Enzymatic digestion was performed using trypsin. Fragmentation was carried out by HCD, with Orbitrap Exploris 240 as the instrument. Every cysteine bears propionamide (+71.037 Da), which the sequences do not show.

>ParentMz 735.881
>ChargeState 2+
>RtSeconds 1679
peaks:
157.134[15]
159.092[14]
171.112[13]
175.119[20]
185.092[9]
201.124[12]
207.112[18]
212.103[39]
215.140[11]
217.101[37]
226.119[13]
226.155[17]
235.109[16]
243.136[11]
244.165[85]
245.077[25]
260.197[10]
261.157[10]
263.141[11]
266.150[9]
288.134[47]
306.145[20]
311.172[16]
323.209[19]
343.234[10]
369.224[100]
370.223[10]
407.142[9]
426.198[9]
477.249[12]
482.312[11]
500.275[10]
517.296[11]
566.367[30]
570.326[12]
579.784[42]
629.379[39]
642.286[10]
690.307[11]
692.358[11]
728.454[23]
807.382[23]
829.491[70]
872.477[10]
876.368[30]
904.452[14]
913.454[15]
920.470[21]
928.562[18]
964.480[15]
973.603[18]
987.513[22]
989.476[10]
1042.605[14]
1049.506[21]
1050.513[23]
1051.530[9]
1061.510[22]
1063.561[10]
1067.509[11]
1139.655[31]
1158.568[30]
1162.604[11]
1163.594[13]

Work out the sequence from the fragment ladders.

Precursor neutral mass is 1469.747 Da (m/z 735.881, charge state 2+).

y ions read from the C-terminal end; the starting point is water plus a proton (19.018):
y1 175.119: +156.101 = R
y3 369.224: +194.105 = maybe P + P
y4 482.312: +113.088 = L/I
y5 629.379: +147.067 = F
y6 728.454: +99.075 = V
y7 829.491: +101.037 = T
y8 928.562: +99.071 = V
y9 1042.605: +114.043 = N
y10 1139.655: +97.050 = P
End of the y ladder to MH+: 331.10 = unidentified residues

Combined: [331.10 Da]PNVTVFL[194.105 Da]R. These steps give only the mass of each gap. Read L as L or I.

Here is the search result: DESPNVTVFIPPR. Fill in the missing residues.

Gap 331.10 -> DES (331.102)
Gap 194.105 -> PP (194.106)
The whole peptide comes to 1469.751 Da, against 1469.747 measured.

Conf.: near certain, 99%
Peak assignments:
y1 175.119
y3 369.224
y4 482.312
y5 629.379
y6 728.454
y7 829.491
y8 928.562
y9 1042.605
y10 1139.655
y10(2+) 570.326
b2 245.077
internal PNV 311.172